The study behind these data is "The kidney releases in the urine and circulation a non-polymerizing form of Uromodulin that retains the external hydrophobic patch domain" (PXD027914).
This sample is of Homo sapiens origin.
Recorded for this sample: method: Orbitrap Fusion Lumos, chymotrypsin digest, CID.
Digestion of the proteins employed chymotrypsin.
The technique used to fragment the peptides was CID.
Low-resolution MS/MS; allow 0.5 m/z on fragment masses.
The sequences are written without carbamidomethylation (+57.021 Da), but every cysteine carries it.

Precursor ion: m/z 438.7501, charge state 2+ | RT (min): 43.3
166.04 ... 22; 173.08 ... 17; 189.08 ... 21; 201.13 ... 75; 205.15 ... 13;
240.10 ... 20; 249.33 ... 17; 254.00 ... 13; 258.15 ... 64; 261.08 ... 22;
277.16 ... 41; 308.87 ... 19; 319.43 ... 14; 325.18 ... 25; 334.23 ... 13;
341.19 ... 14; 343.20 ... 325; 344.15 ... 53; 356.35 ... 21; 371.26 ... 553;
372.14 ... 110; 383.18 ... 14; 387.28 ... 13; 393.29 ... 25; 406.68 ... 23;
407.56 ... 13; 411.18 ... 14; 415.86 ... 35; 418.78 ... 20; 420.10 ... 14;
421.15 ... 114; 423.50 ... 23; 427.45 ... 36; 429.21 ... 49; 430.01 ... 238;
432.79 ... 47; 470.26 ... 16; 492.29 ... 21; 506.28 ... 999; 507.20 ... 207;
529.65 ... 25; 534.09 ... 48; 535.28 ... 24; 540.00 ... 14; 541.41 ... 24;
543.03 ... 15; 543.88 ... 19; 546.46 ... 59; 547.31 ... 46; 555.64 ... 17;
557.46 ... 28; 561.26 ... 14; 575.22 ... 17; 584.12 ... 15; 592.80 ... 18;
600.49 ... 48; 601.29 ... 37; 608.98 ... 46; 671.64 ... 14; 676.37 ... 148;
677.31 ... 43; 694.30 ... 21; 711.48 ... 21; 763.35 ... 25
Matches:
#1 ISGIPSRF (high, 99%)
Error: -1.0 ppm
Bonds covered: 5 of 7
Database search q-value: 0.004
Cleavage: one end was not made by the enzyme
What each peak is:
- 166.04: y1
- 201.13: b2
- 240.10: b3-H2O
- 258.15: b3
- 343.20: a4
- 371.26: b4
- 372.14: b4 iso1
- 430.01: prec-H2O 2+
- 506.28: y4
- 507.20: y4 iso1
- 676.37: y6
- 677.31: y6 iso1
- 694.30: b7-NH3
- 711.48: b7
- 763.35: y7